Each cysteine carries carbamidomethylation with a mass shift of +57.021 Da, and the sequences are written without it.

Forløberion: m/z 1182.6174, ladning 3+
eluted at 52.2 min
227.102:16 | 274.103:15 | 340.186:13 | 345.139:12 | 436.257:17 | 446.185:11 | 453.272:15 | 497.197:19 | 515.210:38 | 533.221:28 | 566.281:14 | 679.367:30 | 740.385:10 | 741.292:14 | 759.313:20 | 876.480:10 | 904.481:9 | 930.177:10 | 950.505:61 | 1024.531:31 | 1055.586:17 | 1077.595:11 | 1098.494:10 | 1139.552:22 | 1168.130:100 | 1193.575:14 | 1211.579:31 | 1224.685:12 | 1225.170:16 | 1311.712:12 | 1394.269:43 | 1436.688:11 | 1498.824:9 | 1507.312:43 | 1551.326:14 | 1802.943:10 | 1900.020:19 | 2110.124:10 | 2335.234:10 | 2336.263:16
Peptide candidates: {"ATGDTSPEPELLPGAPLPPPKEVIN[Deamidated]GNIKTVTEY": "90%"}
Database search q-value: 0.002
Measured neutral mass: 3544.830 Da
Identified fragments:
ion	m/z
PE internal	227.102
TGD internal	274.103
PEL internal	340.186
b(4)	345.139
PGAPL internal	436.257
b(5)	446.185
PELL internal	453.272
b(6)-H2O	515.210
b(6)	533.221
PEPEL internal	566.281
PEPELL internal	679.367
y(6)	740.385
b(8)-H2O	741.292
b(8)	759.313
y(17)++	950.505
y(9)	1024.531
y(19)++	1055.586
b(11)	1098.494
y(10)	1139.552
y(22)++	1168.130
b(12)-H2O	1193.575
b(12)	1211.579
y(23)++	1224.685
y(26)++	1394.269
b(15)	1436.688
y(28)-NH3++	1498.824
y(28)++	1507.312
y(16)	1802.943
y(17)	1900.020
y(19)	2110.124
y(22)	2335.234

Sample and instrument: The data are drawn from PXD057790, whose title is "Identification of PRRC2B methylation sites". Species: Homo sapiens. The sample: strain: HEK 293T; extract: chymotrypsin digest. Proteins were proteolysed with chymotrypsin. Recorded with HCD fragmentation (instrument: Q Exactive).